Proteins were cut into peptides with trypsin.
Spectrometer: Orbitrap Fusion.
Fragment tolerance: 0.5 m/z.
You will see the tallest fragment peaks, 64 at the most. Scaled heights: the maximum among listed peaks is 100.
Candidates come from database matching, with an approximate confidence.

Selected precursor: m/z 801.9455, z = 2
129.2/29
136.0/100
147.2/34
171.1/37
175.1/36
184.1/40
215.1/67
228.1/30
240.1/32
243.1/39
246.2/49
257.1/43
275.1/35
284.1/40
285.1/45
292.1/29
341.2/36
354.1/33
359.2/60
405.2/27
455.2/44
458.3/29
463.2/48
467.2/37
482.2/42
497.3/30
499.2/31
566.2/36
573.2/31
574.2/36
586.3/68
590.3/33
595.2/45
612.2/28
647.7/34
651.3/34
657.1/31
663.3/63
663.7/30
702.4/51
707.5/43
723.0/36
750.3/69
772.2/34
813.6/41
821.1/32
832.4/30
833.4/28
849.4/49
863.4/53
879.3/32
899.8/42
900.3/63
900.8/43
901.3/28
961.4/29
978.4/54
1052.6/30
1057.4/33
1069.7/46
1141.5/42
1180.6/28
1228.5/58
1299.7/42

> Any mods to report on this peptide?
Negative.

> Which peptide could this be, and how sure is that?
EIYQQQNIQVIVK
Certainty: confident, 99%
Alternatives: none

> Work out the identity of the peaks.
  136.0 imm. Y
  586.3 y(5)
  215.1 a(2)
  359.2 y(3)
  246.2 y(2)
  1069.7 y(9)
  813.6 y(7)
  243.1 b(2)
  341.2 y(3)-H2O
  147.2 y(1)
  228.1 y(2)-H2O
  129.2 y(1)-H2O
  458.3 y(4)
  1180.6 y(10)-NH3

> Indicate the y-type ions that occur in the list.
y1, y2, y3, y4, y5, y7 and y9.

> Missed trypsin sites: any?
No, none.